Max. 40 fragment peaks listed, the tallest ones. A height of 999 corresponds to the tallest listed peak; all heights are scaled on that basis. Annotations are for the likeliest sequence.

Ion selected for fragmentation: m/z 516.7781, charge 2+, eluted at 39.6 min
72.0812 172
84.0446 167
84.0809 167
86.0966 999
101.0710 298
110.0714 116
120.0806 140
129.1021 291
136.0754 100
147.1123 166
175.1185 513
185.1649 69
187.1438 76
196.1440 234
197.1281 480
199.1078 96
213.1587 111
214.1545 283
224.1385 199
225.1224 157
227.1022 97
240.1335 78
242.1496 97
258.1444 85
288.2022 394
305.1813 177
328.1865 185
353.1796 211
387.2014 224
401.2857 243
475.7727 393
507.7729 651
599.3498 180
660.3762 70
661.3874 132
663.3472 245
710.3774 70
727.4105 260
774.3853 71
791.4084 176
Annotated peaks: 175.1185 y1, 288.2022 y2, 401.2857 y3, 663.3472 y5, 791.4084 y6, 242.1496 b2, 599.3498 y5-CH4SO, 727.4105 y6-CH4SO, 774.3853 y6-NH3, 387.2014 y6-H2O^2, 224.1385 b2-H2O, 225.1224 b2-NH3, 353.1796 b3-NH3, 101.0710 a1, 214.1545 a2, 507.7729 parent-H2O^2, 84.0446 Q-NH3 immonium, 86.0966 L/I immonium
Candidate peptides:
- QLQM(+15.99)DIIR - high
PTMs: oxidation on M4
Precursor mass error: -1.7 ppm
Share of listed intensity explained: 60%
Cleavages seen: 5 of 7
Source protein: Twinfilin-1 (TWF1, Q56JV6)
Organism: Bos taurus

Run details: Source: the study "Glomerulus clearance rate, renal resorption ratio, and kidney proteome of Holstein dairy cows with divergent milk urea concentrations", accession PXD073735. Organism(s): Bos taurus. Sample conditions: strain: German Holstein; material: kidney cortex and medulla; medium: total mixed ration, 15% crude protein. Enzymatic digestion was performed using trypsin. The spectra were recorded on Q Exactive HF.